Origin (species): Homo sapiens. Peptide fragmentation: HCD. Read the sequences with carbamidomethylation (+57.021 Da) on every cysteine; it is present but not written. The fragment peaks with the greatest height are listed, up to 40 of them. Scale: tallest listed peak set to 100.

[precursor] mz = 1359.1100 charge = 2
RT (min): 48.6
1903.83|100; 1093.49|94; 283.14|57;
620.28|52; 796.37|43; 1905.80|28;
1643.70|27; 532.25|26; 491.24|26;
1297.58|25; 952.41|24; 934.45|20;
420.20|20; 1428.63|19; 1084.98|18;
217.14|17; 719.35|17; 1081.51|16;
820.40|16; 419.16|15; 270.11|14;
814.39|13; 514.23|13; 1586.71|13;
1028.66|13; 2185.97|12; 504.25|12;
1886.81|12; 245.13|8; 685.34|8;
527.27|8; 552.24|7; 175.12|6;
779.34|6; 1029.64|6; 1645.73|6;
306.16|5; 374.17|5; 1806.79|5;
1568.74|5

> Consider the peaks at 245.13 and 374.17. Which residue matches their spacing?
The peaks are 129.04 apart, matching glutamate (E) with residue mass 129.04.

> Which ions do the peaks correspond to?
{"1903.83": "y17", "1093.49": "y20++", "283.14": "internal-PGQ", "620.28": "y5", "796.37": "b8-H2O", "1643.70": "y15", "532.25": "b5", "491.24": "y4", "1297.58": "y11", "952.41": "y17++", "934.45": "y8", "420.20": "y3", "1428.63": "y12", "1084.98": "y20-NH3++", "217.14": "a2", "719.35": "y6", "1081.51": "y9", "820.40": "y7", "814.39": "b8", "514.23": "b5-H2O", "1586.71": "y14", "2185.97": "y20", "504.25": "a5", "1886.81": "y17-NH3", "245.13": "b2", "175.12": "y1", "306.16": "y2", "374.17": "b3", "1806.79": "y16"}

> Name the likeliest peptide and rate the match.
MIEGTPGQPYGGTMSEFNTVEANMR (99%)